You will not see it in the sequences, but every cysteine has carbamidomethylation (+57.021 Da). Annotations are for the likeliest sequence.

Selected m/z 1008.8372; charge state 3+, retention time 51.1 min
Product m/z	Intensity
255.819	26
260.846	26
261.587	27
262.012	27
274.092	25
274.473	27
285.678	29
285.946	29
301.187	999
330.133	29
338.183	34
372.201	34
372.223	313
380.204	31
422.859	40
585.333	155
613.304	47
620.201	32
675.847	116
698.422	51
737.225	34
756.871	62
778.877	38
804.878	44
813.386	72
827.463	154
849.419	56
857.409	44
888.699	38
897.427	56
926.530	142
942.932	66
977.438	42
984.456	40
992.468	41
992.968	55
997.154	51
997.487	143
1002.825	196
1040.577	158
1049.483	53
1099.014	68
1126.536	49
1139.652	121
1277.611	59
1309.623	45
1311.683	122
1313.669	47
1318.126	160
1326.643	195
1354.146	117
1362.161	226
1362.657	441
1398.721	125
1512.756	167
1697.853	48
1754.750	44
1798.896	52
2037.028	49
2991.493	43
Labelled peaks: {"301.187": "y3", "1362.657": "b25++ isotope", "372.223": "y4", "1362.161": "b25++", "1002.825": "precursor-NH3+++", "1326.643": "b11", "1512.756": "y15", "1318.126": "b24-NH3++", "1040.577": "y10", "585.333": "y6", "827.463": "y8", "926.530": "y9", "1398.721": "y14", "1311.683": "y13", "1139.652": "y11", "813.386": "b14++", "1099.014": "b20++", "942.932": "b17++", "756.871": "y15++", "897.427": "b7", "849.419": "y17++", "992.968": "b18++ isotope", "1049.483": "b19++", "1798.896": "y18", "698.422": "y7", "1697.853": "y17", "613.304": "b10++", "1309.623": "b11-NH3", "804.878": "b14-NH3++", "992.468": "b18++", "984.456": "b8", "380.204": "b3"}
Peptide matches:
  KNHKEEMSQLTGQNSGDVNVEINVAPGK at M+1: 90%
Matched intensity: 78%
Species: Homo sapiens
Measured neutral mass: 3023.490 Da (M+1 peak)
Residues the ladder does not order: K1-H3, K4-M7, Q9-L10, G12-Q13, G16-D17, N23-V24, P26-K28

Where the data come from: Taxonomy: Homo sapiens. The sample: strain: A549; material: cells; treatment: TNF-alpha; extract: FLAG-TNF receptor complex pull-down, in-gel digestion; method: SILAC labelling; fraction: 7. The digest was prepared with trypsin. These are HCD spectra.